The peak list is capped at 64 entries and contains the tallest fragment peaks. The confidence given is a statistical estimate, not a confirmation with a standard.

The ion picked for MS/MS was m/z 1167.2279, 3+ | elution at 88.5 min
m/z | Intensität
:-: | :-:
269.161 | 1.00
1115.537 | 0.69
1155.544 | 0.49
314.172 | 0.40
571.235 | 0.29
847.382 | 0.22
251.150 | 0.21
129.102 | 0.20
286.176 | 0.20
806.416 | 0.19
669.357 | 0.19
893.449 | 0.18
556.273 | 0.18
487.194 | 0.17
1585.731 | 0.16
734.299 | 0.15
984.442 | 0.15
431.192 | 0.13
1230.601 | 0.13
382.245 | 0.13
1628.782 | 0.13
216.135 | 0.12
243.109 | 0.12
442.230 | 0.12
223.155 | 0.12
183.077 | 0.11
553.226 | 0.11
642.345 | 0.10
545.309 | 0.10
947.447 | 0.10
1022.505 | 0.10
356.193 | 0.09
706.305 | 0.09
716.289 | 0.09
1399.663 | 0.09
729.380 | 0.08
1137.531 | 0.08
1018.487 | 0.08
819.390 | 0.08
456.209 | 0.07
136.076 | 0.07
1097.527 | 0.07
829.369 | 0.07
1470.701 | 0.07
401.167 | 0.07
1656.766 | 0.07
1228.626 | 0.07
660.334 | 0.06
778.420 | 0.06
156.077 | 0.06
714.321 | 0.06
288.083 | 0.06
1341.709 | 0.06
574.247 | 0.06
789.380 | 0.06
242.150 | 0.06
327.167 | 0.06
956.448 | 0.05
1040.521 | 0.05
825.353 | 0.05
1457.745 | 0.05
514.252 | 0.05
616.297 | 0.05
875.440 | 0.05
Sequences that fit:
1. [Acetyl]-SAIQNLHSFDPFADASKGDDLLPAGTEDYIHI - 99%
Modifications: acetylation on the N-terminus; Monoisotopic mass: 3498.6579 Da; Explained intensity: 78%; Backbone bonds with an ion: 23 of 31; Organism: Homo sapiens
Peak labels:
269.161,y2 +HI
382.245,y3 +I
545.309,y4 +Y
660.334,y5 +D
789.380,y6 +E
947.447,y8 +GT
1018.487,y9 +A
1115.537,y10 +P
1228.626,y11 +L
1341.709,y12 +L
1628.782,y15 +GDD
314.172,b3 +[Acetyl]-SAI
442.230,b4 +Q
556.273,b5 +N
669.357,b6 +L
806.416,b7 +H
893.449,b8 +S
1040.521,b9 +F
1155.544,b10 +D
1399.663,b12 +PF
1470.701,b13 +A
1585.731,b14 +D
1656.766,b15 +A
251.150,y2-H2O
1097.527,y10-H2O
183.077,b2-H2O
875.440,b8-H2O
1022.505,b9-H2O
1137.531,b10-H2O
956.448,b18-NH3++
286.176,a3
778.420,a7
216.135,internal-SK
242.150,internal-IQ
243.109,internal-QN
288.083,internal-GDD
327.167,internal-PAGT
356.193,internal-IQN
401.167,internal-GDDL
431.192,internal-DPFA
456.209,internal-PAGTE
487.194,internal-HSFD
571.235,internal-PAGTED
136.076,imm(Y)

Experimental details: This one is from Homo sapiens. Fragmentation type: HCD.